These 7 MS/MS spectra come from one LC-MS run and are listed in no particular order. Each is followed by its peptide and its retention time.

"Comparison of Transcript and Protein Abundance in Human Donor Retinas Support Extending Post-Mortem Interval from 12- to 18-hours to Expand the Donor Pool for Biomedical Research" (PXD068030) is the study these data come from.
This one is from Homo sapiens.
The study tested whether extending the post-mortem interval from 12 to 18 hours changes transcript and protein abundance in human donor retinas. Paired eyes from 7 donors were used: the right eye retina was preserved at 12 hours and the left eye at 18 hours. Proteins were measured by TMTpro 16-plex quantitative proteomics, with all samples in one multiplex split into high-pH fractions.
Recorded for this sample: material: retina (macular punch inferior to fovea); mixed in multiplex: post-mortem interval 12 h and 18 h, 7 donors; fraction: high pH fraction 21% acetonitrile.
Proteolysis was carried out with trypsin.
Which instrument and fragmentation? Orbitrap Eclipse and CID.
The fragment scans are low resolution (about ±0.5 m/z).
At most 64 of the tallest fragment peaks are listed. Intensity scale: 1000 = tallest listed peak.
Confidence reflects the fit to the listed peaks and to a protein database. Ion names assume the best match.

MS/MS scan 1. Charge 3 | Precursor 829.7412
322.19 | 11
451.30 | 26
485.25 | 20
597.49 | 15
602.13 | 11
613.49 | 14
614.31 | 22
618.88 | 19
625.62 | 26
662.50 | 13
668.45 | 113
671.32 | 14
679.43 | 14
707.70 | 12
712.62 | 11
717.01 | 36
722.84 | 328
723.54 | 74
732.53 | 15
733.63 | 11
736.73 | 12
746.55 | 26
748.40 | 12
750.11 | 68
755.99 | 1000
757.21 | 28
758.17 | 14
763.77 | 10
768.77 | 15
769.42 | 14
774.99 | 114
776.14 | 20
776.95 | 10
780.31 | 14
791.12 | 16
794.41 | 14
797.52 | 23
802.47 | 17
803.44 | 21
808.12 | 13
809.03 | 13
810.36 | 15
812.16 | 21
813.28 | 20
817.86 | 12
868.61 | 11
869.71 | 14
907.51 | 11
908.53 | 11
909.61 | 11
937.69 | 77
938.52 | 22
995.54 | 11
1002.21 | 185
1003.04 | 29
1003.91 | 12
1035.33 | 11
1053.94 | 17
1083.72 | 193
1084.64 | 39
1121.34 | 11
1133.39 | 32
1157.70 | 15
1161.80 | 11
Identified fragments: y5 (614.31), b14^3 (755.99), b11^2 (937.69), b12^2 (1002.21), b13^2 (1083.72), b14^2 (1133.39)
Sequence: [TMTpro]-LDPYDSSEDDK[TMTpro]EYVGF (almost certain)
Eluted at 78.4 min

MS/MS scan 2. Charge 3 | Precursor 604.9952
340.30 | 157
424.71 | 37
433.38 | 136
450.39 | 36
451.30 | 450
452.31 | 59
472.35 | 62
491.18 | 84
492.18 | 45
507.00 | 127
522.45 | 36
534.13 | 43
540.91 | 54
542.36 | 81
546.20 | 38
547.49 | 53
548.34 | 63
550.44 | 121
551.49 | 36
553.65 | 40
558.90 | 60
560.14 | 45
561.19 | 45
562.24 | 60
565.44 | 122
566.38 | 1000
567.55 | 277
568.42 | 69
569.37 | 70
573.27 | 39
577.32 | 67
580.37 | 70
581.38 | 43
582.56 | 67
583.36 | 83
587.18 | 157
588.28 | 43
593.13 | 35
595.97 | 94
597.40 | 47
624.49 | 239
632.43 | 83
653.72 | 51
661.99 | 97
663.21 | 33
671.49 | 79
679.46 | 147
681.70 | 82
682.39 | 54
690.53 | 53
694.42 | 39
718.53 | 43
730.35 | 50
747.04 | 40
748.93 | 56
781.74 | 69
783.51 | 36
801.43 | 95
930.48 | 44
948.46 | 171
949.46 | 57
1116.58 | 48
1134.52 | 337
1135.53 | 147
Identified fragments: y3^2 (340.30), y4^2 or y1-H2O (433.38), y1 (451.30), y1 M+1 (452.31), b5 (472.35), y5^2 (507.00), y6^2 (542.36), y2-H2O (548.34), y2 (566.38), y2 M+1 (567.55), b6-H2O (583.36), b11^2 (624.49), y8^2 (671.49), y3 (679.46), b12^2 (681.70), b7 (730.35), b8 (801.43), b9-H2O (930.48), b9 (948.46), b9 M+1 (949.46), b10-H2O (1116.58), b10 (1134.52), b10 M+1 (1135.53)
Sequence: TGTLVEEAFWIDK[TMTpro] (almost certain)
Eluted at 82.5 min

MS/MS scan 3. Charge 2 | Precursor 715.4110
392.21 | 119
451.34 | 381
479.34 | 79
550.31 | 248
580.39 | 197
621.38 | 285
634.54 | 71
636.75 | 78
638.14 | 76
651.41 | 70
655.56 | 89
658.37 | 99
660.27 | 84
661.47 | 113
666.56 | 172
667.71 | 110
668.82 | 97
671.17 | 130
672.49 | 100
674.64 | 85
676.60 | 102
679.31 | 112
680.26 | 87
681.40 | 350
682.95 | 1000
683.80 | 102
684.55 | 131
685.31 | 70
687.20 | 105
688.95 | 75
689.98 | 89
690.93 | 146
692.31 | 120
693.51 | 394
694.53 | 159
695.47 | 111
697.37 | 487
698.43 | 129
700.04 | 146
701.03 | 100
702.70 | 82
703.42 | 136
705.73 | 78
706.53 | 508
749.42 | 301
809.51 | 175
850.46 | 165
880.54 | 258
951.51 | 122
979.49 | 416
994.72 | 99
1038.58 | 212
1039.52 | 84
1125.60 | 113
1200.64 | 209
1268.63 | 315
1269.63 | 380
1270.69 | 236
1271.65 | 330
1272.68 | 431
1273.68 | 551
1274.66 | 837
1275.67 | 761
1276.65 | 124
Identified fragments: b1 (392.21), y1 or a2 (451.34), b2 (479.34), b3 (550.31), y2 (580.39), b4 (621.38), y3 (681.40), precursor-H2O^2 (706.53), b5 (749.42), y4 (809.51), b6 (850.46), y5 (880.54), y6 (951.51), b7 (979.49), y7 (1038.58), y7 M+1 (1039.52)
Sequence: [TMTpro]-SSAAQTEK[TMTpro] (almost certain)
Eluted at 23.7 min

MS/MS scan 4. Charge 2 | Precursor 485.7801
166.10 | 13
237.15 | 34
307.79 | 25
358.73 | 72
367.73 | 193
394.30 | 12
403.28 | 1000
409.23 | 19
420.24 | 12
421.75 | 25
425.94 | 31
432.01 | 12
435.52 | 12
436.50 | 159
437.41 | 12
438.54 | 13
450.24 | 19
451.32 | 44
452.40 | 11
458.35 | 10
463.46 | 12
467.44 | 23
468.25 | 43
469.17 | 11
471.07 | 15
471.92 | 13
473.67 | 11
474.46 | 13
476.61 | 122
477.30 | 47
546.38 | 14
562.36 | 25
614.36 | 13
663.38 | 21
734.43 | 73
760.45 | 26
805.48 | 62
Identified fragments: y1 (166.10), y2 (237.15), precursor-H2O^2 (476.61), b3 (562.36), b4 (663.38), b5 (734.43), b6 (805.48)
Sequence: [TMTpro]-SAVTAAF (almost certain)
Eluted at 56.4 min

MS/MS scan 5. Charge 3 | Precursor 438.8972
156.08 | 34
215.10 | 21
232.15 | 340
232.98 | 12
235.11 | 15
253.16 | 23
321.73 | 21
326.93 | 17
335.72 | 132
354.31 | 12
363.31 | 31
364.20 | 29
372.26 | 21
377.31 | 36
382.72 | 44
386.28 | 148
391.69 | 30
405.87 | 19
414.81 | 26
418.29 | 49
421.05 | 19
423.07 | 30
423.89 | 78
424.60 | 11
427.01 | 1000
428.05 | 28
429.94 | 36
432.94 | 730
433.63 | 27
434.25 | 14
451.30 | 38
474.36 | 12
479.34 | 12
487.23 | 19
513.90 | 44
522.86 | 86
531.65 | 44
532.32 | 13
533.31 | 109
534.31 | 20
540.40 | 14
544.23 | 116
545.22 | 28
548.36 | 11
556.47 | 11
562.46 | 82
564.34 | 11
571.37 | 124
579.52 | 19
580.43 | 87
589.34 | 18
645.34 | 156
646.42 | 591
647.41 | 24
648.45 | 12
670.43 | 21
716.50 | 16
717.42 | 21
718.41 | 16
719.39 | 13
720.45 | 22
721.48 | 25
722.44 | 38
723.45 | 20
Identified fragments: y1 (156.08), y2 (253.16), b3^2 (335.72), b4^2 (386.28), y7^2 (391.69), b5^2 (414.81), b1 (418.29), precursor-H2O^3 (432.94), b7-H2O^2 (522.86), b2 (533.31), b2 M+1 (534.31), y5 (544.23), y5 M+1 (545.22), b8-H2O^2 (571.37), b8^2 (580.43), y6 (645.34), b3 (670.43)
Sequence: [TMTpro]-IDHTGFSPH (almost certain)
Eluted at 32.7 min

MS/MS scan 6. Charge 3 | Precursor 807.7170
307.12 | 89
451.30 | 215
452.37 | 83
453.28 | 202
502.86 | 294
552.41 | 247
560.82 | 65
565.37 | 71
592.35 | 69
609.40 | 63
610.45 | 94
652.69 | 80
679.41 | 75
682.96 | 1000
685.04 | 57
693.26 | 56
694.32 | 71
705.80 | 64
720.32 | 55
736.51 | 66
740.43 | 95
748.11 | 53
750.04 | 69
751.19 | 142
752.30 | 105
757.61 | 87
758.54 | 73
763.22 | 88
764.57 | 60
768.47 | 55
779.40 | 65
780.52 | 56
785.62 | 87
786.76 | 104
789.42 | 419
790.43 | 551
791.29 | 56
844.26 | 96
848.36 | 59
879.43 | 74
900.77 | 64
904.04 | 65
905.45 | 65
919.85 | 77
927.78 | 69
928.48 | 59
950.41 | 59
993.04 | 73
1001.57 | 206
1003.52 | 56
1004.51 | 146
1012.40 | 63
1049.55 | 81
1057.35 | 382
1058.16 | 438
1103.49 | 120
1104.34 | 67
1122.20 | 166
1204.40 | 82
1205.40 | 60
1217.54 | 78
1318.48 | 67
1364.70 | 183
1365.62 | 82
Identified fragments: y2 (307.12), b6^2 (453.28), b7^2 (502.86), b8^2 (552.41), b3 (592.35), b9^2 (609.40), b10^2 (682.96), b4 (720.32), b5 (848.36), b6 (905.45), b15^2 (1001.57), b7 (1004.51), y8 (1057.35), b16^2 (1058.16), b8 (1103.49), b8 M+1 (1104.34), b17^2 (1122.20), y9 (1204.40), y9 M+1 (1205.40), b9 (1217.54), y10 (1318.48), b10 (1364.70), b10 M+1 (1365.62)
Sequence: [TMTpro]-DTAQQGVVNFPYDDFIQC[Carbamidomethyl] (almost certain)
Eluted at 92.1 min

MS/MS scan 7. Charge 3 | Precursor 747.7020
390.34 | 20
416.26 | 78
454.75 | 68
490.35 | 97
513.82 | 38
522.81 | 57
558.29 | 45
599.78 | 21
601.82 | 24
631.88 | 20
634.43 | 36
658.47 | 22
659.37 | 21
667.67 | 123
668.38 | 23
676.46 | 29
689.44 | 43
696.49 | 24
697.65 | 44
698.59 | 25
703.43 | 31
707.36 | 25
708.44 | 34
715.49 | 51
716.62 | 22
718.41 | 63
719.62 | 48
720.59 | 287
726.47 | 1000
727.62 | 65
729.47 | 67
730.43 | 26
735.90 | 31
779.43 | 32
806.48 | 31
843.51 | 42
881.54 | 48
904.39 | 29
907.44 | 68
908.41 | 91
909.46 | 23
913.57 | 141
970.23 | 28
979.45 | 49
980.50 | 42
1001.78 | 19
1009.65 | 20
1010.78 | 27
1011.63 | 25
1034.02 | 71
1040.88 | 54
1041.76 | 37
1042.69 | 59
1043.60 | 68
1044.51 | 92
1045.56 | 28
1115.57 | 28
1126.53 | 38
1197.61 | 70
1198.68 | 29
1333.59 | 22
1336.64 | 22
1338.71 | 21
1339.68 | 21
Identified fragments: y3 (416.26), b8^2 (490.35), y9^2 (558.29), y10^2 (631.88), y11^2 or b11^2 (667.67), b5 (708.44), b12^2 (718.41), b6 (779.43), y6 (806.48), y7 (907.44), b7 (908.41), b15^2 (913.57), b8 (979.45), b17^2 (1034.02), y8 (1044.51), y8 M+1 (1045.56), y9 (1115.57), b9 (1126.53), b10 (1197.61), b10 M+1 (1198.68), y11 (1333.59)
Sequence: [TMTpro]-TSGSAAEAFAHTM[Oxidation]QDLQR (almost certain)
Eluted at 45.7 min